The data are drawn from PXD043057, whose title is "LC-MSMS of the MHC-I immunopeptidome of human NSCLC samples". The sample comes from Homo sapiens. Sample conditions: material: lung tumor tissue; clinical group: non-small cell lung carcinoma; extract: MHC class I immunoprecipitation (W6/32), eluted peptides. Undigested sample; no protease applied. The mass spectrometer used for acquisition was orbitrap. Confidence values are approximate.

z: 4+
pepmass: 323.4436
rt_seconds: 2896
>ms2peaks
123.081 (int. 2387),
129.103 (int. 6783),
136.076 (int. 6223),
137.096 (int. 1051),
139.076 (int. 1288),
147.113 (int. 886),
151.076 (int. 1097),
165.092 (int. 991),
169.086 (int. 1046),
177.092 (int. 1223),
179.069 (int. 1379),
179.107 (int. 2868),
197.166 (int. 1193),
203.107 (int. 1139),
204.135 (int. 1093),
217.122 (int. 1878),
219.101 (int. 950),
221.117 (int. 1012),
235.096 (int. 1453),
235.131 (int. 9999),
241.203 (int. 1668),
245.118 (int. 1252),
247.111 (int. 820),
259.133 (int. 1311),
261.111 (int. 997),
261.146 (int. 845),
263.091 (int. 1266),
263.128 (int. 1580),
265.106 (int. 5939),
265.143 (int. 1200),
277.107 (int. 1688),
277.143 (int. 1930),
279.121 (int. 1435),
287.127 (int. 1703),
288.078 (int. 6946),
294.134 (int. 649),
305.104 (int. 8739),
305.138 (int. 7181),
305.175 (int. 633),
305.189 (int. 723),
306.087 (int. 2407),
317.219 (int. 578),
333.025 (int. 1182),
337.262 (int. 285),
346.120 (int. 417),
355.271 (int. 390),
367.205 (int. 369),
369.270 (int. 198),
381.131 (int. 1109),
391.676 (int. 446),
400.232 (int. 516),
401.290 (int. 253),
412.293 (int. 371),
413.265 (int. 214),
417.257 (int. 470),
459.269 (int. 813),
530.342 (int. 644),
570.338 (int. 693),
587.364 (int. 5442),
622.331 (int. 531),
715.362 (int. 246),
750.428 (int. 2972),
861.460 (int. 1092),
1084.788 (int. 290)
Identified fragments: 147.113 y1, 417.257 y3, 530.342 y4, 587.364 y5, 750.428 y6, 355.271 b3, 412.293 b4, 129.103 y1-H2O, 400.232 y3-NH3, 570.338 y5-NH3, 367.205 y6-NH3^2, 861.460 y7-H2O, 337.262 b3-H2O, 136.076 imm. Y
Sequence: KLIGEYGLRNK
Probability: 0.99
Mods: none; Chemical formula: C58H99N17O16; Calculated mass: 1289.7456 Da; Precursor mass error: -0.2 ppm; Backbone bonds with an ion: 7 of 10; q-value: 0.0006; Protein match: Small ribosomal subunit protein uS4 (RPS9, P46781); Position in protein: 30-40; Protein's organism: Homo sapiens; Stretches of unproven order: K1-I3, R9-N10